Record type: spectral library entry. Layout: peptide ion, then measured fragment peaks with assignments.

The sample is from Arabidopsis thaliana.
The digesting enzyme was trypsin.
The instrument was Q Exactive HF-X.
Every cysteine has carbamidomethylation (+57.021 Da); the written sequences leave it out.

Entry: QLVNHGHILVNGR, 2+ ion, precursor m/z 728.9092
[101.071:11.3] a1, [110.072:33.7] imm(H), [112.087:5.0] imm(R-NH3), [129.102:28.1], [130.087:8.7], [136.076:18.7]
[141.102:6.8], [143.118:5.7], [147.113:14.2], [158.092:4.9] y1-NH3, [169.097:5.8], [171.113:18.6]
[175.119:25.4] y1, [185.092:4.8], [186.123:6.4] internal VN-CO, [195.088:8.4] internal HG, [196.144:11.7], [197.129:10.8]
[200.103:5.3], [204.134:4.9], [211.108:4.5], [213.159:7.6] internal LV, [214.120:6.1] internal VN, [214.155:27.9] a2
[224.113:4.7] internal NH-CO, [224.139:16.1] b2-H2O, [225.123:4.9] b2-NH3, [228.135:6.1], [232.140:11.6] y2, [234.144:9.9]
[242.150:29.7] b2, [252.108:8.1] internal NH, [257.161:13.6], [258.144:15.2], [268.130:4.8], [272.172:7.2]
[275.170:12.1], [279.134:14.0], [285.155:21.3], [286.139:6.3], [296.121:8.8], [299.172:7.8]
[314.134:13.4], [323.208:6.8] b3-H2O, [324.145:7.5], [329.152:6.1] y3-NH3, [331.161:6.9], [332.192:5.7]
[341.218:42.6] b3, [345.177:6.9], [346.182:21.2] y3, [357.216:7.9], [362.203:5.3], [388.255:11.4]
[398.240:8.7], [402.197:9.9], [437.252:6.8] b4-H2O, [445.251:18.6] y4, [454.301:9.7], [468.181:10.3]
[478.269:8.3], [501.782:20.5] y9++, [516.314:6.8], [525.266:8.4], [532.773:5.7], [541.290:5.8]
[541.779:8.1], [547.303:11.3], [550.291:8.8] y10-NH3++, [555.280:4.6], [558.336:32.5] y5, [558.808:11.4] y10++
[559.321:8.6], [575.296:10.4] b5-NH3, [587.253:8.4], [608.341:15.2] y11++, [615.252:16.1], [632.313:8.7] b6-NH3
[649.339:4.8] b6, [670.367:5.3], [671.423:21.0] y6, [702.877:4.8], [703.373:5.3], [710.348:7.0]
[711.401:25.0], [711.887:33.7], [719.907:48.6] parent-H2O++, [720.400:100.0] parent-NH3++, [725.381:6.3], [769.380:10.0] b7-NH3
[808.479:24.2] y7, [854.440:5.1], [865.501:61.2] y8, [882.464:7.4] b8-NH3, [925.465:5.5], [1002.561:19.4] y9
[1054.507:6.0], [1116.605:21.1] y10, [1125.541:16.0], [1215.666:11.3] y11
Probability: 0.99